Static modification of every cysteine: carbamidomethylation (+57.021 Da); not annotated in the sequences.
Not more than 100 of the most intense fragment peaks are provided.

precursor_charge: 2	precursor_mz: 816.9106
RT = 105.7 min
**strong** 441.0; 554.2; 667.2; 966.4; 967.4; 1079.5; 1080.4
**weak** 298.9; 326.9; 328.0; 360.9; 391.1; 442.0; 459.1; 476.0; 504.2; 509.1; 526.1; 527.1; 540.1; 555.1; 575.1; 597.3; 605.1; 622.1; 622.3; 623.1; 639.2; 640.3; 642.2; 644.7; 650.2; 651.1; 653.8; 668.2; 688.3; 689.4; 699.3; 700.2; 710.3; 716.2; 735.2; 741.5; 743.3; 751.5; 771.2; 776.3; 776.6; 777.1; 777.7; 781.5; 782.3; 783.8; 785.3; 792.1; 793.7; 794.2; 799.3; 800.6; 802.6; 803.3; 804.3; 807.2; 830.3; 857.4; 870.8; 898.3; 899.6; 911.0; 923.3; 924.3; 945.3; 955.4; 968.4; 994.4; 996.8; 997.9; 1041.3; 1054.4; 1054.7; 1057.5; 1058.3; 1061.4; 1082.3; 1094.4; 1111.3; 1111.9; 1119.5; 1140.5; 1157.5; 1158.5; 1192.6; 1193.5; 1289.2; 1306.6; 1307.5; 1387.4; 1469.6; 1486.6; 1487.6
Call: YYNIIYDLVDDVK, probability 99%
Error: -1.0 ppm
Matched intensity: 73%
Backbone bonds with an ion: 10 of 12
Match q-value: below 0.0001
Measured neutral mass: 1631.807 Da
Identified fragments:
298.9 a2
326.9 b2
441.0 b3
442.0 b3 M+1
459.1 y4-NH3
476.0 y4
526.1 a4
554.2 b4
555.1 b4 M+1
575.1 y5
639.2 a5
650.2 b5-NH3
651.1 b5-NH3 M+1
667.2 b5
668.2 b5 M+1
688.3 y6
689.4 y6 M+1
785.3 y7-H2O
803.3 y7
804.3 y7 M+1
830.3 b6
945.3 b7
966.4 y8
967.4 y8 M+1
1041.3 b8-NH3
1061.4 y9-H2O
1079.5 y9
1080.4 y9 M+1
1157.5 b9
1192.6 y10
1193.5 y10 M+1
1306.6 y11
1307.5 y11 M+1
1387.4 b11
1486.6 b12
1487.6 b12 M+1

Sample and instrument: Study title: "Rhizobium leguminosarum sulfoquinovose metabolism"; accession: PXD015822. Taxonomy: Rhizobium cf. leguminosarum. The sample: material: whole cell lysate; treatment: sulfoquinovose. Digestion was done with trypsin. Acquisition details: instrument LTQ Orbitrap Elite, fragmentation CID. Fragment tolerance: 0.5 m/z.